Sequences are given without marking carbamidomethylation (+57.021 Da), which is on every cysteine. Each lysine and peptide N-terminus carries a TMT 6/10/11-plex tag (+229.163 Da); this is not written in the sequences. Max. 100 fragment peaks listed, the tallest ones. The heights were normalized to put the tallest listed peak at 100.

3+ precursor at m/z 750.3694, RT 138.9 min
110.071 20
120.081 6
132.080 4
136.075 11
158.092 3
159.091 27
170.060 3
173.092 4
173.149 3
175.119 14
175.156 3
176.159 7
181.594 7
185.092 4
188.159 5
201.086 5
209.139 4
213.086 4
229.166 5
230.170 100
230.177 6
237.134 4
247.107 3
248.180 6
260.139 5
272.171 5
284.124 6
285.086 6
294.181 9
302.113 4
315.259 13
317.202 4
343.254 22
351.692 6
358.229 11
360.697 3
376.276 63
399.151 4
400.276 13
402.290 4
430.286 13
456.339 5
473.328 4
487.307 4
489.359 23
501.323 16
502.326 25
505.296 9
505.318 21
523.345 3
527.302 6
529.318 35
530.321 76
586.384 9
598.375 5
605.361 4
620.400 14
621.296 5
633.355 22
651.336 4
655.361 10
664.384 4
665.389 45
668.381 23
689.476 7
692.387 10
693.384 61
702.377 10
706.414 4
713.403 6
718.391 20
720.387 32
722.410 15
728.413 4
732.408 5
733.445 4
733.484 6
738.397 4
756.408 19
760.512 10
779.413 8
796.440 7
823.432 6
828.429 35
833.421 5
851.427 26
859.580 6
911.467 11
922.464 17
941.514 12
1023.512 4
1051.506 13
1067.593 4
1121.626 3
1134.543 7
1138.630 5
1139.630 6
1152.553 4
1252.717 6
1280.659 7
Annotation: y1 376.276; y2 505.318; y3 668.381; y4 796.440; y5 911.467; b1 358.229; b2 505.296; b3 633.355; b4 720.387; b5 851.427; b6 922.464; b7 1051.506; b8 1152.553; y2-H2O 487.307; y4-NH3 779.413; b4-H2O 702.377; b5-H2O 833.421; b8-H2O 1134.543; a3 605.361; a4 692.387; a5 823.432; a7 1023.512; F immonium 120.081; Y immonium 136.075; W immonium 159.091; intact tag 230.170
Proposed peptide: QFQSMAETWDQYEK
Confidence in the match: firm
Alternatives: nothing close
Modifications: only the fixed ones; Formula: C95[13C]8H151N21[15N]2O31S; Theoretical neutral mass: 2248.0876 Da; Cleavages seen: 13 of 13; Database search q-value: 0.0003; Observed mass: 2248.086 Da

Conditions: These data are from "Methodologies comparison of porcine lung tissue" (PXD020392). Species: Sus scrofa domesticus. Sample details: material: lung tissue; tmt mix: control and hydrogen sulfide inhalation lung samples; fraction: fraction 4. The proteins had been digested by trypsin. Which instrument and fragmentation? Orbitrap Fusion Lumos and HCD.